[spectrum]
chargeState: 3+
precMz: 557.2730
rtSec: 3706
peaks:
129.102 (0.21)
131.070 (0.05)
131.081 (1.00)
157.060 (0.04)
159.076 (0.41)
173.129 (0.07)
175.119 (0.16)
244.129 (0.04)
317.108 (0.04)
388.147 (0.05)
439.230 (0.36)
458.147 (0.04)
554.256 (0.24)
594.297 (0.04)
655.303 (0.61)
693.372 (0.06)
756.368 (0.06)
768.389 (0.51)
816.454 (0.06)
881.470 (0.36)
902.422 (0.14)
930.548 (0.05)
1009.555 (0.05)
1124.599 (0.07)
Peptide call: SASDNADKLITDYTR (very strong)
Modifications: none | Elemental formula: C69H112N20O28 | Monoisotopic mass: 1668.7955 Da | Precursor error: +1.0 ppm | Bonds covered: 8 of 14 | Precursor neutral mass: 1668.797 Da | Order not shown by the fragments: S1-A2, S3-A6, D7-K8, Y13-T14
Fragment ions: 131.081 a2, 655.303 y5, 768.389 y6, 159.076 b2, 439.230 y3, 881.470 y7, 554.256 y4, 175.119 y1, 902.422 b9, 1124.599 y9, 756.368 y13++, 388.147 ASDN internal, 317.108 SDN internal, 244.129 DK internal, 458.147 b5-NH3

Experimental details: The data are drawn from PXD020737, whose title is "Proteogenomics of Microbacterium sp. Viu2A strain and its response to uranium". Derived from Microbacterium sp. Conditions of this sample: strain: Viu2A. Digested with trypsin. Note that the instrument was Q Exactive HF.